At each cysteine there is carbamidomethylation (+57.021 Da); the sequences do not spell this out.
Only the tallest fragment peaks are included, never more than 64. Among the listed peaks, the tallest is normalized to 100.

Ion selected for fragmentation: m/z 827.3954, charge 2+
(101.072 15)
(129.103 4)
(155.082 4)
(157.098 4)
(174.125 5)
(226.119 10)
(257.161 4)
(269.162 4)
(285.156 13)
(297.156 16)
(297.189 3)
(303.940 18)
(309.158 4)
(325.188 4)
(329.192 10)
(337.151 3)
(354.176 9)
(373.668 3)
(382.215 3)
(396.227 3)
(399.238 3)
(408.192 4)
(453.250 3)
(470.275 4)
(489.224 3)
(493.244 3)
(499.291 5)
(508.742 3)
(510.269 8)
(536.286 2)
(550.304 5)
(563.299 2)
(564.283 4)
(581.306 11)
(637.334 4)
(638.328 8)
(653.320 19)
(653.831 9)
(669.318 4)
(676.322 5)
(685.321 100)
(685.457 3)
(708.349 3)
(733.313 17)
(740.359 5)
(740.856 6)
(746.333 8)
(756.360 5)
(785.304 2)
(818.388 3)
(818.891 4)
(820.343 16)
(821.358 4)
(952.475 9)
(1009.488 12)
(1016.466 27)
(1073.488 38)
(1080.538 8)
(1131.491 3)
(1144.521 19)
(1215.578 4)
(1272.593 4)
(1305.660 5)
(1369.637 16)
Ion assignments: 329.19 [y3 +PGR], 489.22 [y4 +C], 733.31 [y6 +PM(+15.99)], 820.34 [y7 +S], 1016.47 [y9 +PV], 508.74 [y9++], 1073.49 [y10 +G], 1144.52 [y11 +A], 1215.58 [y12 +A], 1272.59 [y13 +G], 1369.64 [y14 +P], 685.32 [y14++], 157.10 [b2 +VG], 285.16 [b3 +Q], 382.22 [b4 +P], 510.27 [b6 +GA], 581.31 [b7 +A], 638.33 [b8 +G], 669.32 [y6-CH4SO], 1009.49 [y10-CH4SO], 653.32 [y14-CH4SO++], 676.32 [y14-H2O++], 493.24 [b6-NH3], 563.30 [b7-H2O], 564.28 [b7-NH3], 129.10 [a2], 257.16 [a3], 818.39 [prec-H2O++], 818.89 [prec-NH3++], 155.08 [int(PG)], 226.12 [int(QP)], 297.16 [int(PGAA)], 325.19 [int(AGPV)], 354.18 [int(QPGA)], 101.07 [immonium Q]
Best hit: VGQPGAAGPVSPM(+15.99)CPGR
ID confidence: very high, 99%
Chemical formula: C68H112N22O22S2; Calculated mass: 1652.7763 Da; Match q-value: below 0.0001; Source protein: Alpha-2-HS-glycoprotein (Ahsg, P29699); Protein's organism: Mus musculus; Precursor neutral mass: 1652.776 Da

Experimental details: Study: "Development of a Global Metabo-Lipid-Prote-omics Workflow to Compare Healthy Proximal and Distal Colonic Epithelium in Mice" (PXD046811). Taxon: Mus musculus. Conditions of this sample: genotype: wild type; health: healthy. The protease used was trypsin. Acquired on Q Exactive HF-X with HCD.